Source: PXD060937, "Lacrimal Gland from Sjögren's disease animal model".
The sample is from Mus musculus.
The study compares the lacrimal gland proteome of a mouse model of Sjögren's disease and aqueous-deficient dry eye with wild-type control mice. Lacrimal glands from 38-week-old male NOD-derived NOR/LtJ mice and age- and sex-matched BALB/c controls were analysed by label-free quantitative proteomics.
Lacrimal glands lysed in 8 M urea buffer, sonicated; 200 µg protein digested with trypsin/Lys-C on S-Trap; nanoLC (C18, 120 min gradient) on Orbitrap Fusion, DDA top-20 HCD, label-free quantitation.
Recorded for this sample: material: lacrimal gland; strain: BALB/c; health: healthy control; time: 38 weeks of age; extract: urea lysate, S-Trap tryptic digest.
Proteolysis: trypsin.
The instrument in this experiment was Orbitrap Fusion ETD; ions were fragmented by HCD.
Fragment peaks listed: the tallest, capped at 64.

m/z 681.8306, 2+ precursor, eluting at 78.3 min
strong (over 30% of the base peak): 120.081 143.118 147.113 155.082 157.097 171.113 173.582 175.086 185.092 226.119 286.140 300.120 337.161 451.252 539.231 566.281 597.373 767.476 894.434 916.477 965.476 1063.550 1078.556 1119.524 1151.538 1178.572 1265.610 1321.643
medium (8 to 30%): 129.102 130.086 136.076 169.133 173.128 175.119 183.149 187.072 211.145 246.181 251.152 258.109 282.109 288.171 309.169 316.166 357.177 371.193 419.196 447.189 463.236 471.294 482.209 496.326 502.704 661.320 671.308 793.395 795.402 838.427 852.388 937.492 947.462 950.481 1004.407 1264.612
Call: PSDFC[+45.9877]GLTHLVK (99%)
Molecular formula: C60H95N15O17S2; Calculated mass: 1361.6472 Da; Protein: Leucine-rich repeat-containing protein 59 (Lrrc59, Q922Q8); Protein positions: 55-66; Residues the ladder does not order: G6-L7
Assigned peaks:
120.081,Imm-F
129.102,y1-H2O
130.086,y1-NH3
147.113,y1
157.097,a2
185.092,b2
246.181,y2
282.109,b3-H2O
300.120,b3
419.196,a4
447.189,b4
496.326,y4
502.704,b9++
597.373,y5
767.476,y7
916.477,y8
1004.407,b9
1063.550,y9
1178.572,y10
1265.610,y11